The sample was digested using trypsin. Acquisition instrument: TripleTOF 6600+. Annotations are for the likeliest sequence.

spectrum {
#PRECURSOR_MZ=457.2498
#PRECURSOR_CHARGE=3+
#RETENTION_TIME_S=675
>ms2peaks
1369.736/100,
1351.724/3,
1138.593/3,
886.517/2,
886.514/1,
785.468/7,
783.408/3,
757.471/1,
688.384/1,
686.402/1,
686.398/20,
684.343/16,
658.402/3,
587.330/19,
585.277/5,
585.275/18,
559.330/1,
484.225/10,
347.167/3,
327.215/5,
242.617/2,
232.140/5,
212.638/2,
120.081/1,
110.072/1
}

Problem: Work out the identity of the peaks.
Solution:
mz,ion
232.140,y2
347.167,y3
484.225,y4
242.617,y4++
585.275,y5
684.343,y6
783.408,y7
327.215,b3
212.638,b4++
587.330,b5
686.398,b6
785.468,b7
886.514,b8
1138.593,b10
658.402,a6
757.471,a7
1369.736,prec
110.072,Imm-H

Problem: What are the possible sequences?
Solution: RGIPYVVTHDGR
Estimated probability: 99%

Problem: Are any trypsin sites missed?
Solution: No cut occurred after R1, so the count is 1.

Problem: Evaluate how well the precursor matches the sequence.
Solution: Taking 457.2494 as the calculated m/z, the error equals +1.0 ppm.

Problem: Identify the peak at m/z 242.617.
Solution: The ion y4++ accounts for m/z 242.617: the last 4 residues (HDGR), charge 2+.

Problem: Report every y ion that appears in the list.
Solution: y2, y3, y4, y5, y6 and y7.